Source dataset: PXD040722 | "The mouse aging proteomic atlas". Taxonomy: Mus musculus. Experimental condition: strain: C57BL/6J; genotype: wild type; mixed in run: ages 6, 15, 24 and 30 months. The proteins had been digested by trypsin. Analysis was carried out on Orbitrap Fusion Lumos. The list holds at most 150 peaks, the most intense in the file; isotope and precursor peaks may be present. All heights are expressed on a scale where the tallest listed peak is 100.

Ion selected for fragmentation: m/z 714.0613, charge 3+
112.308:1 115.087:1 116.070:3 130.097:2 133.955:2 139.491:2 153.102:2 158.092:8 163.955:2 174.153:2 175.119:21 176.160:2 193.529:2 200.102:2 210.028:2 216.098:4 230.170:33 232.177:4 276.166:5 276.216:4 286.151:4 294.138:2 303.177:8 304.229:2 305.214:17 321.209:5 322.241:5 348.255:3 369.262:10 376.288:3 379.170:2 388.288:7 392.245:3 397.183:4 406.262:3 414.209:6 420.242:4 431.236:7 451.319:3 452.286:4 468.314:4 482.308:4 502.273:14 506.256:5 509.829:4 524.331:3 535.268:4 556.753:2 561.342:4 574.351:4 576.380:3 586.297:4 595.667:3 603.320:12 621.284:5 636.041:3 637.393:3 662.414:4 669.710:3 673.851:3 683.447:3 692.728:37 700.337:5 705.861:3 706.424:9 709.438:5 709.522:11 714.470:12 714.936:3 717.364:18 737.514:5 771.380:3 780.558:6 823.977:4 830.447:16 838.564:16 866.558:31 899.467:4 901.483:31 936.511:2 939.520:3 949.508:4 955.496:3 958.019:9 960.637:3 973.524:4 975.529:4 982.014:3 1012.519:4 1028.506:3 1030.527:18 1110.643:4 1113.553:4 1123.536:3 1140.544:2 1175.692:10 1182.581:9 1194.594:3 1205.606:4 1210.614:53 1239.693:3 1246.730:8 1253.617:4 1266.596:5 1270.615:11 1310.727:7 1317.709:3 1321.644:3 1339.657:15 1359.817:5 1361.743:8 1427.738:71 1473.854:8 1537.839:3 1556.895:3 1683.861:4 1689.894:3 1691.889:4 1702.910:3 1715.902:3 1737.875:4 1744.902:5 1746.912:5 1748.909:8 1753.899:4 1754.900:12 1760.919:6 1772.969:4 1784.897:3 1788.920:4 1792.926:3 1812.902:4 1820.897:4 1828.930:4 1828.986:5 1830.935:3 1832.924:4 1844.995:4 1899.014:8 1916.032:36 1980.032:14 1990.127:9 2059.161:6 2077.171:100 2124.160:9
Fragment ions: y1-17 158.092, y1 175.119, y3-17 286.151, y3 303.177, cleaved tag 305.214, b1^2+ 369.262, y4-17 414.209, y4 431.236, b3^2+ 482.308, y5 502.273, y6-17 586.297, y6 603.320, p-64^3+ 692.728, y7-17 700.337, a1 709.522, y7 717.364, b1 737.514, y8 830.447, a2 838.564, b2 866.558, y9 901.483, y10-18 1012.519, y10 1030.527, b4 1110.643, b5-64 1175.692, y12-64 1210.614, b5 1239.693, b6-64 1246.730, b6 1310.727, y13-64 1339.657, b7-64 1359.817, b8-64 1473.854, b8 1537.839
Assignment: [TMTpro]-K[TMTpro]EPM[Oxidation]EALNTAQGAR
Conf.: 99%
Not ruled out: none
PTMs: a TMTpro tag on the N-terminus, a TMTpro tag on K1 and oxidation on M4
Mass error: +0.8 ppm
Cleavages seen: 12 of 13
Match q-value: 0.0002
Protein: Transmembrane protein 65 (Tmem65, Q4VAE3)
Position in protein: 54-67
Measured neutral mass: 2139.162 Da
Residues the ladder does not order: G12-A13